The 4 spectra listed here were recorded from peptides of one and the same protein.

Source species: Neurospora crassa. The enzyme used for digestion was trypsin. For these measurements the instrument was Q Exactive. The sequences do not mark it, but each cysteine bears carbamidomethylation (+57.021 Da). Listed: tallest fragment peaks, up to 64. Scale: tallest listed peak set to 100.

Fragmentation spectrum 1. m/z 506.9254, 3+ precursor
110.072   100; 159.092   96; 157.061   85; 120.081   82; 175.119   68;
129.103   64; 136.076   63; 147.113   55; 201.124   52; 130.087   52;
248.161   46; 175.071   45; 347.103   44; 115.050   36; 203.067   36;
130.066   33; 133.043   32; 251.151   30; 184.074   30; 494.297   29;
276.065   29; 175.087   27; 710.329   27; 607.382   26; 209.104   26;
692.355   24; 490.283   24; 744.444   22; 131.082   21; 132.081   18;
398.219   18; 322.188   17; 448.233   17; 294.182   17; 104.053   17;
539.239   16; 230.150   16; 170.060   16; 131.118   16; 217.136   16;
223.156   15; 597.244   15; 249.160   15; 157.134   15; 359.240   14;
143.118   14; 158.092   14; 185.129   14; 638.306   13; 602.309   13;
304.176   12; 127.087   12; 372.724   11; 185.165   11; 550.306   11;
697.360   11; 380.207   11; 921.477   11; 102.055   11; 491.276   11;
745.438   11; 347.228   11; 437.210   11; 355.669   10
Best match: SDICDALHLFVTK [high, 99%]
Fragment assignments:
147.11,y1
248.16,y2
347.23,y3
494.30,y4
607.38,y5
744.44,y6
372.72,y6 2+
602.31,y10 2+
203.07,b2
129.10,y1-H2O
130.09,y1-NH3
230.15,y2-H2O
175.07,a2
322.19,internal-ALH
347.10,internal-CDA
398.22,internal-HLF
110.07,imm H
120.08,imm F
133.04,imm C(cam)

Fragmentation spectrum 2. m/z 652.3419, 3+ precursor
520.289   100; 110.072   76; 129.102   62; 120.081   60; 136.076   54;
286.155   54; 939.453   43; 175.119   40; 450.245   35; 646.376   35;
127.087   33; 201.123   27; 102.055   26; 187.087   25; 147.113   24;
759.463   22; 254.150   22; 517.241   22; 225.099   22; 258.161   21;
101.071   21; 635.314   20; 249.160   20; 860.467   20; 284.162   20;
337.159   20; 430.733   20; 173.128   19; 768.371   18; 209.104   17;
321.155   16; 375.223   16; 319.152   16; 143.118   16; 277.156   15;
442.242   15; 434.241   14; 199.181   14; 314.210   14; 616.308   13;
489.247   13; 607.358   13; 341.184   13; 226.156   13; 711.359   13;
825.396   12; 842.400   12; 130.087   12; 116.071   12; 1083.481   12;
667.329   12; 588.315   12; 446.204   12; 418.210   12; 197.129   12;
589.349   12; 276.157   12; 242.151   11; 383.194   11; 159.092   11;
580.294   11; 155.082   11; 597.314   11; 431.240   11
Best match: HAQIFNNEEILGTIVEK [fairly high, 90%]
Fragment assignments:
147.11,y1
276.16,y2
375.22,y3
589.35,y5
646.38,y6
759.46,y7
209.10,b2
337.16,b3
450.25,b4
597.31,b5
711.36,b6
825.40,b7
1083.48,b9
129.10,y1-H2O
130.09,y1-NH3
319.15,b3-H2O
580.29,b5-NH3
489.25,internal-IFNN
101.07,imm Q
102.06,imm E
110.07,imm H
120.08,imm F

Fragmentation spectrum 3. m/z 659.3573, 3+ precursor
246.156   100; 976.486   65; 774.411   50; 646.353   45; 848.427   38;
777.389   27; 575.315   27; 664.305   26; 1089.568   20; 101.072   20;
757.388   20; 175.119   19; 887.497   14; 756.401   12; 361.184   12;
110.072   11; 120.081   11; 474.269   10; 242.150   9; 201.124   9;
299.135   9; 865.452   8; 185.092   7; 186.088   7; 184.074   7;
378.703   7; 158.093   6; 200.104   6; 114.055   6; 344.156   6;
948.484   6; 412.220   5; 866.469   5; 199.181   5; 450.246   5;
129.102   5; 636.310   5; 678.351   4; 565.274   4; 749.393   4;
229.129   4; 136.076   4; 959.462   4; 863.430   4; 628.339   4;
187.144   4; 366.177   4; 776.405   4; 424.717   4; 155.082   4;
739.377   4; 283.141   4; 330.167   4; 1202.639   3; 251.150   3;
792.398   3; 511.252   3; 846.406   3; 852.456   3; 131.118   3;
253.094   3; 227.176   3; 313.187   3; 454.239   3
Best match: (ac)-AANLDHLAQLLQATLDAR [high, 99%]
Fragment assignments:
175.12,y1
246.16,y2
361.18,y3
474.27,y4
575.32,y5
646.35,y6
774.41,y7
887.50,y8
114.06,b1
185.09,b2
299.14,b3
412.22,b4
664.31,b6
777.39,b7
848.43,b8
424.72,b8 2+
976.49,b9
1089.57,b10
158.09,y1-NH3
229.13,y2-NH3
344.16,y3-NH3
628.34,y6-H2O
756.40,y7-H2O
757.39,y7-NH3
378.70,y7-H2O 2+
959.46,b9-NH3
636.31,a6
749.39,a7
948.48,a9
186.09,internal-AN
199.18,internal-LL-CO
200.10,internal-AQ
227.18,internal-LL
242.15,internal-QL
251.15,internal-HL
253.09,internal-DH
313.19,internal-LAQ
330.17,internal-TLD
366.18,internal-LDH
450.25,internal-HLAQ
101.07,imm Q
110.07,imm H

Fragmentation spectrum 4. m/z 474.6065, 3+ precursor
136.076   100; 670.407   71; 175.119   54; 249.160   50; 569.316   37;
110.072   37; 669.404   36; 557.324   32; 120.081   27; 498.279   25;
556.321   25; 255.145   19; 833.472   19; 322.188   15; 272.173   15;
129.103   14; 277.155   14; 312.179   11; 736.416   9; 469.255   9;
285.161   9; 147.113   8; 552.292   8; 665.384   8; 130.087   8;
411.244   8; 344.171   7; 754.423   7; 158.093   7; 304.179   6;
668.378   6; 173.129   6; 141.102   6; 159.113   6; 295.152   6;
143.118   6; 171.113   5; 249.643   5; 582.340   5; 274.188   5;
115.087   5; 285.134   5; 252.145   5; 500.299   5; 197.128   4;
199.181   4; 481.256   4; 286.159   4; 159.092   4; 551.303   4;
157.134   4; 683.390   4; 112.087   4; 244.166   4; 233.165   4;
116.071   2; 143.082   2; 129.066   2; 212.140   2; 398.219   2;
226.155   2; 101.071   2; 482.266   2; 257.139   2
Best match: ALHFLTAVASVHR [high, 99%]
Fragment assignments:
175.12,y1
312.18,y2
411.24,y3
498.28,y4
249.64,y4 2+
569.32,y5
285.16,y5 2+
668.38,y6
322.19,b3
469.26,b4
582.34,b5
683.39,b6
754.42,b7
158.09,y1-NH3
295.15,y2-NH3
481.26,y4-NH3
551.30,y5-H2O
552.29,y5-NH3
304.18,b3-H2O
665.38,b6-H2O
736.42,b7-H2O
157.13,a2
398.22,internal-LHF
110.07,imm H
112.09,imm R-NH3
120.08,imm F

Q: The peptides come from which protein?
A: Chromosome segregation protein Cse1 (NCU04104, Q1K6V2).

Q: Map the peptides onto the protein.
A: AANLDHLAQLLQATLDAR (2-19), SDICDALHLFVTK (263-275), ALHFLTAVASVHR (311-323), HAQIFNNEEILGTIVEK (324-340).

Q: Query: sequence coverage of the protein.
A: Residue count: 61 covered of 959 total (6%).